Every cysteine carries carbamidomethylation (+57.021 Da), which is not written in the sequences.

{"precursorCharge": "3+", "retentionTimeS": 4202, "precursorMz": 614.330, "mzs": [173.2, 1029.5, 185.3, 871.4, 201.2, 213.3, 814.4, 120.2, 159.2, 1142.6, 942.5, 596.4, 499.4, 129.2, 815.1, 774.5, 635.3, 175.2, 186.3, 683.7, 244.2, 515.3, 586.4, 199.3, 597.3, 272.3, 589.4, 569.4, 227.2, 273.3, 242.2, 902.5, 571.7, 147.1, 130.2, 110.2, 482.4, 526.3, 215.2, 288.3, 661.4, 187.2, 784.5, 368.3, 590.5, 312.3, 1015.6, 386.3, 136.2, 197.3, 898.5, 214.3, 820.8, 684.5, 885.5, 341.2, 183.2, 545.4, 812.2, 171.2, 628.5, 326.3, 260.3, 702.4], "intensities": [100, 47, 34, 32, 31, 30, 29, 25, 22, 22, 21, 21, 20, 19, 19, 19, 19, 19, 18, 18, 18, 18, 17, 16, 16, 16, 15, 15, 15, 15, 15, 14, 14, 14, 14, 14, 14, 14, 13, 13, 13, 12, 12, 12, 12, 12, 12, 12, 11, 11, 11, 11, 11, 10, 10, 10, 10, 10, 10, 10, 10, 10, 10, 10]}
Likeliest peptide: SLGNTLLLSASEETIHR (confidence 99%)
Calculated mass: 1839.9690 Da
Share of listed intensity explained: 36%
Bonds covered: 11 of 16
Residues whose order the peaks leave open: S1-L2, G3-L6
Labelled peaks:
| m/z | ion |
|---|---|
| 110.2 | imm. H |
| 173.2 | a2 |
| 175.2 | y1 |
| 183.2 | b2-H2O |
| 201.2 | b2 |
| 213.3 | y3(2+) |
| 312.3 | y2 |
| 515.3 | y9(2+) |
| 526.3 | y4 |
| 586.4 | b6 |
| 628.5 | y11(2+) |
| 784.5 | y6 |
| 871.4 | y7 |
| 942.5 | y8 |
| 1029.5 | y9 |
| 1142.6 | y10 |

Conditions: Material from Salmonella phage SPN3US was analysed. The sample: material: cells; medium: M9CA medium with glucose. The proteins underwent trypsin digestion. Which instrument? Orbitrap Fusion Lumos. Expect fragment mass errors of up to 0.5 m/z.